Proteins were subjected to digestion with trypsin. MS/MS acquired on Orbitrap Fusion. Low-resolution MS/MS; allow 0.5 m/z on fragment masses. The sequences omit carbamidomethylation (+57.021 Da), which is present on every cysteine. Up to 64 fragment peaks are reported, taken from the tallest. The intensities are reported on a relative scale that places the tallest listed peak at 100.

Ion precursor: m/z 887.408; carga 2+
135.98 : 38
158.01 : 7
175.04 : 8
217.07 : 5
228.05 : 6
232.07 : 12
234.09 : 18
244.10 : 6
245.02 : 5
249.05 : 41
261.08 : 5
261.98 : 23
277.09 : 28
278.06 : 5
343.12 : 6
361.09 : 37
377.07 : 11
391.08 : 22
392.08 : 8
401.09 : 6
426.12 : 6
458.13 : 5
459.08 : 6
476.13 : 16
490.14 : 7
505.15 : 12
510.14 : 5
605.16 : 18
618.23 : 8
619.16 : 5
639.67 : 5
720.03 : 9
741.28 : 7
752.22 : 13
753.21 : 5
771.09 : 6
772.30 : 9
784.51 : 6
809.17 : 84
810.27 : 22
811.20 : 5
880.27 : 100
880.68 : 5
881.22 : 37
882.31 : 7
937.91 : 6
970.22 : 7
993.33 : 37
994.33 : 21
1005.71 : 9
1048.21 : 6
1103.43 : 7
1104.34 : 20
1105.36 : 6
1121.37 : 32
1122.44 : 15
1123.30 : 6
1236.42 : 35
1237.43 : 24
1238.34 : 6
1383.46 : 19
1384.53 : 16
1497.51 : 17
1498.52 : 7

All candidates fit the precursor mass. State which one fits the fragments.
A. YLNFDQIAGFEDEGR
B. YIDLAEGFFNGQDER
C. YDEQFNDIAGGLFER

A

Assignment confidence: 0.99
Ions assigned: {"158.01": "y1-NH3", "175.04": "y1", "232.07": "y2", "249.05": "a2", "277.09": "b2", "343.12": "y3-H2O", "361.09": "y3", "391.08": "b3", "392.08": "b3 isotope", "458.13": "y4-H2O", "459.08": "y4-NH3", "476.13": "y4", "510.14": "a4", "605.16": "y5", "752.22": "y6", "809.17": "y7", "810.27": "y7 isotope", "880.27": "y8", "993.33": "y9", "994.33": "y9 isotope", "1103.43": "y10-H2O", "1104.34": "y10-NH3", "1105.36": "y10-NH3 isotope", "1121.37": "y10", "1122.44": "y10 isotope", "1236.42": "y11", "1237.43": "y11 isotope", "1383.46": "y12", "1384.53": "y12 isotope", "1497.51": "y13", "1498.52": "y13 isotope"}